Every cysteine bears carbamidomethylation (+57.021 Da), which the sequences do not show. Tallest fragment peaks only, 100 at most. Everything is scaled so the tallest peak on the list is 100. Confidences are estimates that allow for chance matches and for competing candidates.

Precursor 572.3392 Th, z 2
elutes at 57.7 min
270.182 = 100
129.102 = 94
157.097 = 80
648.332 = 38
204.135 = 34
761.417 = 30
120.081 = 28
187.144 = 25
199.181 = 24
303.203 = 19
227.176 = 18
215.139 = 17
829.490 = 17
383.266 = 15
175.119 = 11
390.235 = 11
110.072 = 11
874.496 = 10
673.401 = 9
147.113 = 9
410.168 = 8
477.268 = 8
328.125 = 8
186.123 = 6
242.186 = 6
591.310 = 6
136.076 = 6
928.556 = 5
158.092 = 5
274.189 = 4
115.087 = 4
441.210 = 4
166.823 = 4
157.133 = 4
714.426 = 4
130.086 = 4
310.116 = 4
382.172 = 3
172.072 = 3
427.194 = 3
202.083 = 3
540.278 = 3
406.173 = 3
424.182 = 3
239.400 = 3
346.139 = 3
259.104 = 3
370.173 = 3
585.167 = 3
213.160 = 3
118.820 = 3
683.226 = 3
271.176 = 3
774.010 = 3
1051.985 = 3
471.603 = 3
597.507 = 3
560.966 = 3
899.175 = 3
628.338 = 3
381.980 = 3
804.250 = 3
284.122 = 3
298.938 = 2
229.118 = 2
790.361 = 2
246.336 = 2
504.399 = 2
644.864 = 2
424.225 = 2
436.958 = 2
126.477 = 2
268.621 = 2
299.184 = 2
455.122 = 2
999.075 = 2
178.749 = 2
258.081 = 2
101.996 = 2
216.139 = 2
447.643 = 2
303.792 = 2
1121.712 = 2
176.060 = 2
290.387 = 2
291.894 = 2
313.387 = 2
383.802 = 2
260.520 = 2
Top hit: (+43.01)-LLLIGNSSVGK
Est. probability: 0.40
Not ruled out: (+43.01)-LLIIGNSSVGK, probability 0.40; (+43.01)-ILIIGNSSVGK, probability 0.15
These differ only by I and L, which have the same mass.
Explained peaks for the leading candidate: 129.102 [a1]; 130.086 [y1-NH3]; 147.113 [y1]; 157.097 [b1]; 172.072 [int. GN]; 186.123 [y2-H2O]; 199.181 [int. LL-CO]; 202.083 [int. NS]; 204.135 [y2]; 227.176 [int. LL]; 242.186 [a2]; 259.104 [int. GNS]; 270.182 [b2]; 303.203 [y3]; 346.139 [int. GNSS]; 383.266 [b3]; 390.235 [y4]; 477.268 [y5]; 591.310 [y6]; 648.332 [y7]; 761.417 [y8]; 874.496 [y9]

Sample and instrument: Source species: Homo sapiens. Sample details: clinical group: histologically normal; time: adult; material: monocytes; extract: basic reversed-phase peptide fractionation; method: basic reversed-phase fractionation, LTQ Orbitrap Velos; fraction: 03. Peptides were produced with trypsin as the protease. The data were collected using HCD fragmentation.